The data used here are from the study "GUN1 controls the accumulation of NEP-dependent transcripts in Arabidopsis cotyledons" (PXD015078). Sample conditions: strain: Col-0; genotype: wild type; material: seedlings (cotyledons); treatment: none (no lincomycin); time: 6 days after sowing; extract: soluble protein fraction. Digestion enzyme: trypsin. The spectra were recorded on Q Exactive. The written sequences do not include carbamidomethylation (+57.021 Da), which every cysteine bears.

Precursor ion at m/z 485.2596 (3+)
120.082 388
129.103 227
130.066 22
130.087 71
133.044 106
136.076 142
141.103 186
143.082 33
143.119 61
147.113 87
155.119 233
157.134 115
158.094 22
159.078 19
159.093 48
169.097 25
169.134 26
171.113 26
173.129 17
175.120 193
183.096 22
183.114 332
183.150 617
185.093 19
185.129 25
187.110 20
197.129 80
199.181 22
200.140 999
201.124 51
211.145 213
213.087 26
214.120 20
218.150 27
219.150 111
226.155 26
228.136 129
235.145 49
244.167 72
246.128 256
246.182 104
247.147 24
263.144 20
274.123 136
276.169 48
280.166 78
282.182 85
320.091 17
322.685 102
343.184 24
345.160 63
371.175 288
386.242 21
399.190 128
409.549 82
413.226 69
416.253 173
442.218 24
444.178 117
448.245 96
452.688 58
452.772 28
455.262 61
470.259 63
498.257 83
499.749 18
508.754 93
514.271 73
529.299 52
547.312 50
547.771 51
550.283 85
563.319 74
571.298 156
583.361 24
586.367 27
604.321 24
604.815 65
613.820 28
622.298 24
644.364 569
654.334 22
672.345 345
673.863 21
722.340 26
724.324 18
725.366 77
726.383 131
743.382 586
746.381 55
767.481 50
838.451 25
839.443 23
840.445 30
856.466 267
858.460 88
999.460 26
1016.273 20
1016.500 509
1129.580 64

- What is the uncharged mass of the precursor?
  1452.757 Da [(m/z − 1.00728) × 3].

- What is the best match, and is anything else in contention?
  NIPICIATGTHTR
Match probability: 99%

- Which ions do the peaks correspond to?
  {"133.044": "immonium C(cam)", "158.094": "y1-NH3", "175.120": "y1", "200.140": "a2", "228.136": "b2", "276.169": "y2", "345.160": "int CIA", "371.175": "int PIC", "409.549": "y11 3+", "413.226": "y3", "499.749": "y9-H2O 2+", "508.754": "y9 2+", "514.271": "y4", "571.298": "y5", "604.815": "y11-H2O 2+", "613.820": "y11 2+", "654.334": "y6-H2O", "672.345": "y6", "725.366": "y7-H2O", "743.382": "y7", "838.451": "y8-H2O", "839.443": "y8-NH3", "856.466": "y8", "999.460": "y9-NH3", "1016.500": "y9", "1129.580": "y10"}